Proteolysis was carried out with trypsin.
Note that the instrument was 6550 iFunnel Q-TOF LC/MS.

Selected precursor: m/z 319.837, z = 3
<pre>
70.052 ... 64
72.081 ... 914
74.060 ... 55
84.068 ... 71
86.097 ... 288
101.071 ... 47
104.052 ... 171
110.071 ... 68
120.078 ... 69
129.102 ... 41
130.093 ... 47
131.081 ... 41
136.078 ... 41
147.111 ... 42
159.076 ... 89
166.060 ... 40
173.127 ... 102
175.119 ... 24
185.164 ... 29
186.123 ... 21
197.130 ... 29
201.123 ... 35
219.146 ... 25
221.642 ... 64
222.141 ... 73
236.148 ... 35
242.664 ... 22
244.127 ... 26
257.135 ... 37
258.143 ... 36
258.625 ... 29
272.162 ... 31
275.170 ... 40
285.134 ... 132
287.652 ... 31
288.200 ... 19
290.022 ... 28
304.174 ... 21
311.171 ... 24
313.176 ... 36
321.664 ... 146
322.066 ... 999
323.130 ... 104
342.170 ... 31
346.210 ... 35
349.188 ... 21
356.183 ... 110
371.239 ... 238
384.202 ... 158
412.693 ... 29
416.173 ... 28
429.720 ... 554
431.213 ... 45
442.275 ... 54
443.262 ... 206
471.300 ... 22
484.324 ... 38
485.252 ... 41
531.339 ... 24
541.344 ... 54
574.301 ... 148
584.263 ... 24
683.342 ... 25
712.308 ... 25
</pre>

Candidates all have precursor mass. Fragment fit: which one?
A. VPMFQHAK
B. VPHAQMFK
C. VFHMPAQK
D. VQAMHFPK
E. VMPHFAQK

The answer is VFHMPAQK, option C. Totals of matched b and y ions: 4 for A, 4 for B, 12 for C, 3 for D and 7 for E.

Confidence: near certain, 99%
Annotated peaks:
72.081,imm(V)
74.060,y1++
101.071,imm(Q)
104.052,imm(M)
110.071,imm(H)
120.078,imm(F)
129.102,y1-H2O
147.111,y1
219.146,a2
258.143,y2-NH3
275.170,y2
285.134,int FH
287.652,y5++
342.170,b6++
346.210,y3
356.183,y6++
384.202,b3
416.173,int FHM
429.720,y7++
443.262,y4
574.301,y5
683.342,b6